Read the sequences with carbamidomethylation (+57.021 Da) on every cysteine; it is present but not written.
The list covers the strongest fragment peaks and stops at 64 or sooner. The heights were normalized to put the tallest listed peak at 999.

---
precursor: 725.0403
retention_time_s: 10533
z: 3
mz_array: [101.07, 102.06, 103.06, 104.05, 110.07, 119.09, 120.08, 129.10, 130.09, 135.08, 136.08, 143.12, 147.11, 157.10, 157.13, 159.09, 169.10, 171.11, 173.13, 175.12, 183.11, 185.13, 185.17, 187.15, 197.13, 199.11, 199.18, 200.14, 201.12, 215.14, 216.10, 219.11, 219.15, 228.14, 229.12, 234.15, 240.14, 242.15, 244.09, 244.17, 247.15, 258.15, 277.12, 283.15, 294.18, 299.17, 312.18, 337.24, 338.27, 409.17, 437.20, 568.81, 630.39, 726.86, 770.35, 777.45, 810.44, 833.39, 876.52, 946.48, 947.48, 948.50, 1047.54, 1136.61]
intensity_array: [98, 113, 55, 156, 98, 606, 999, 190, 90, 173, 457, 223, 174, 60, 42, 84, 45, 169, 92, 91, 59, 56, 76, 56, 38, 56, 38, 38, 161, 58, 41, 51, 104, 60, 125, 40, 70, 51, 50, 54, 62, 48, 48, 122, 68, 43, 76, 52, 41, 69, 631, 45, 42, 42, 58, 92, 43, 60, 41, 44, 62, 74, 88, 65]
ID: LDYVSMMTNELVFALAVEK - 90%
PTMs: none
Molecular formula: C98H157N21O30S2
Precursor error: +6.6 ppm
Explained intensity: 37%
Bond coverage: 5 of 18
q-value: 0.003
Protein: Nuc2p (NUC2, Q5AH07)
Position in protein: 154-172
Species: Candida albicans
Marked peaks:
102.06	immonium E
104.05	immonium M
120.08	immonium F
129.10	y1-H2O+
130.09	y1-NH3+
136.08	immonium Y
147.11	y1+
201.12	a2+
229.12	b2+
258.15	y2-H2O+
630.39	y6+
777.45	y7+
876.52	y8+

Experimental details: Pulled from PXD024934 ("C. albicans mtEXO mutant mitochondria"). The sample was sourced from Candida albicans. Recorded for this sample: material: isolated mitochondria; extract: FASP trypsin digest. The protein sample was treated with trypsin for digestion. Instrument = LTQ Orbitrap Elite; fragmentation = HCD.